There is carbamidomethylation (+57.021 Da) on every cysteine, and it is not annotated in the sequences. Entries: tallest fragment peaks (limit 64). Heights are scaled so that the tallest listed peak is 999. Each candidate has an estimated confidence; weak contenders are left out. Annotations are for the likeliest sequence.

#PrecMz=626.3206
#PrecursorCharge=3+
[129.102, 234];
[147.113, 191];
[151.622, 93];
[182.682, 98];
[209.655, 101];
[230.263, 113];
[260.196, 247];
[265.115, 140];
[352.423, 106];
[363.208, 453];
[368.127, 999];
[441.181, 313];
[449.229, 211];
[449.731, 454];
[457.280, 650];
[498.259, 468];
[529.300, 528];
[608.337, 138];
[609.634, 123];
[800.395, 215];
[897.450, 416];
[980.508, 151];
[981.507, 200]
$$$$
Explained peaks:
* 457.280 = y4
* 897.450 = y8
* 441.181 = int. PPMD
* 129.102 = y1-H2O
* 800.395 = y7
* 449.229 = y8 2+
* 147.113 = y1
* 980.508 = b9
Suggested sequence: KPAEEKPAEPPMDPNVK
Reliability: 0.90
Alternative assignments: none close
Precursor error: -0.0 ppm; Matched intensity: 36%; Backbone bonds with an ion: 4 of 16; From protein: Nucleosome assembly protein 1-like 1 isoform X1 (LOC113499831, A0A7E5W7I0); Residues: 151-167; Protein's organism: Trichoplusia ni; Measured neutral mass: 1875.940 Da; Residues whose order the peaks leave open: K1-E9, P11-D13, P14-V16

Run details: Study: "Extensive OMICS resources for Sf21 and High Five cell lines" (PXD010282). Organisms in this study: Spodoptera frugiperda and Trichoplusia ni. Recorded for this sample: strain: High Five; material: cells; extract: tryptic peptides, high pH reversed-phase prefractionated; method: MaxQuant Andromeda peak list, HCD FTMS. The peptides result from digestion with trypsin. The software merged each recognised isotope cluster into one peak at charge 1.